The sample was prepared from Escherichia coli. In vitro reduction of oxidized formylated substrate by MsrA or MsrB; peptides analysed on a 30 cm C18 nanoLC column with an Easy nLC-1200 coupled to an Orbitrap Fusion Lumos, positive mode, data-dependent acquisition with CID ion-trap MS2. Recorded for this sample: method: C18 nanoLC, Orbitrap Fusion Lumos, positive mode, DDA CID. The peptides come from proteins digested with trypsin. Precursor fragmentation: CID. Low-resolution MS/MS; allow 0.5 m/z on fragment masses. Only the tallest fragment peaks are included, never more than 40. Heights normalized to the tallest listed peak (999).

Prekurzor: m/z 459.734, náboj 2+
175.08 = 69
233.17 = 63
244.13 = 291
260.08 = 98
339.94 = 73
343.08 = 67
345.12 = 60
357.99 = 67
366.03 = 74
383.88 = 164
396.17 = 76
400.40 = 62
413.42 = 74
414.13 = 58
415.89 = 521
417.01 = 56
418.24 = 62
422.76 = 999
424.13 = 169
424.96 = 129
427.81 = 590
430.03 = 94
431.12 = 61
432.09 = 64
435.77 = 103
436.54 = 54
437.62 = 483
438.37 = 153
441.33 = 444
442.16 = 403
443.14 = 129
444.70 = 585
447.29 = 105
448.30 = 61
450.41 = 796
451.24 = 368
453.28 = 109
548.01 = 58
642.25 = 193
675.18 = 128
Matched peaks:
y2 244.13
y3 343.08
y6 642.25
b6 675.18
precursor-H2O++ 450.41
Plausible peptides:
1) M[+15.9949]EADLVPK (prob. 90%)
Formula: C39H67N9O14S | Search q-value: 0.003 | Neutral mass: 917.453 Da